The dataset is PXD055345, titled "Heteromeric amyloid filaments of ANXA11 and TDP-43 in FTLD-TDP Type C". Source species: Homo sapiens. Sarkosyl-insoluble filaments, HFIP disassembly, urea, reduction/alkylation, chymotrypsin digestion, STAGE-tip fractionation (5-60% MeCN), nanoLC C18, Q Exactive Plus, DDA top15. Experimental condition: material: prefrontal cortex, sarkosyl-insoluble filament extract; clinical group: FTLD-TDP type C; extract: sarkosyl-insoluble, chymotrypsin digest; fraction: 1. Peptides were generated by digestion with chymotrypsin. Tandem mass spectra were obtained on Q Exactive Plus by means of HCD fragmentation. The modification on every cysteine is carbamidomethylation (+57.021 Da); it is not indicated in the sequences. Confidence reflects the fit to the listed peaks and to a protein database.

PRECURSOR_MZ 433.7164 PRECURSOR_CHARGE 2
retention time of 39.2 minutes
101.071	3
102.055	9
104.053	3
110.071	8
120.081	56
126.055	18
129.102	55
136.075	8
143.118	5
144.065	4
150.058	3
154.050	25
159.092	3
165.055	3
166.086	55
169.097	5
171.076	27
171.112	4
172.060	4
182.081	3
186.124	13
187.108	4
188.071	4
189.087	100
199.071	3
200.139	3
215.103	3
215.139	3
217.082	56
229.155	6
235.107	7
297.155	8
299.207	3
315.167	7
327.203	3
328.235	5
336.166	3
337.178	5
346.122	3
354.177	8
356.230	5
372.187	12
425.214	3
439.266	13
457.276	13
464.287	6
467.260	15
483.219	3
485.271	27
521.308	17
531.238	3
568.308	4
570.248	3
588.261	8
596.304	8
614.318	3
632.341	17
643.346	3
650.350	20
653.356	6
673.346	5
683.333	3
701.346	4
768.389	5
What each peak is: 102.06 (imm(E)); 120.08 (imm(F)); 143.12 (internal-GI-CO); 166.09 (y1); 171.11 (internal-GI); 186.12 (internal-GK); 189.09 (a2); 199.07 (b2-H2O); 217.08 (b2); 297.16 (internal-EGK-H2O); 299.21 (internal-KGI); 315.17 (internal-EGK); 346.12 (b3); 356.23 (internal-GKGI); 372.19 (internal-EGKG); 464.29 (y4); 521.31 (y5); 531.24 (b5); 570.25 (b6-H2O); 588.26 (b6); 632.34 (y6-H2O); 650.35 (y6); 673.35 (a7); 683.33 (b7-H2O); 701.35 (b7)
Peptide candidates:
1. SEEGKGIF: almost certain
Calculated mass: 865.4181 Da
Backbone bonds with an ion: 6 of 7
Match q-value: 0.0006
Protein match: ATP-dependent 6-phosphofructokinase, muscle type (PFKM, P08237)
Protein positions: 645-652
Taxon: Homo sapiens
Order not fixed by the main ion series: S1-E2